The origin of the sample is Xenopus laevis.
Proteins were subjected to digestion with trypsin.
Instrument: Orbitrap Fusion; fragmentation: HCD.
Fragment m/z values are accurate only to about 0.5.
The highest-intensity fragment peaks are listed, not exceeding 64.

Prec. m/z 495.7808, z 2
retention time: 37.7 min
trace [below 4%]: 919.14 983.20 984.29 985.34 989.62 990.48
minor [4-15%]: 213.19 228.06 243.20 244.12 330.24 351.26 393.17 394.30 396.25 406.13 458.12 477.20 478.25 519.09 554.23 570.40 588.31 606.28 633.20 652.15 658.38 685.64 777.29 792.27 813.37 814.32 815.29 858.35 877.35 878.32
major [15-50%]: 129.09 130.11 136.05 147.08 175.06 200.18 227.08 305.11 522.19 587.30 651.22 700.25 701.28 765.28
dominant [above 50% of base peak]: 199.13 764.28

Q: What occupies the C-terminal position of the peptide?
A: K (lysine).

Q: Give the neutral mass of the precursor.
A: Multiplying (m/z − 1.00728) by 2 gives a neutral mass of 989.547 Da.

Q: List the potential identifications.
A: LLLEEM[Oxidation]VK - secure

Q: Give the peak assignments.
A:
m/z 147.08: y1
m/z 393.17: y3
m/z 522.19: y4
m/z 651.22: y5
m/z 764.28: y6
m/z 877.35: y7
m/z 227.08: b2
m/z 129.09: y1-H2O
m/z 633.20: y5-H2O
m/z 199.13: a2
m/z 570.40: a5
m/z 652.15: y5 isotope
m/z 765.28: y6 isotope

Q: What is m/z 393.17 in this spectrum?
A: The identity of the m/z 393.17 peak is y3: the last 3 residues (MVK), charge 1+.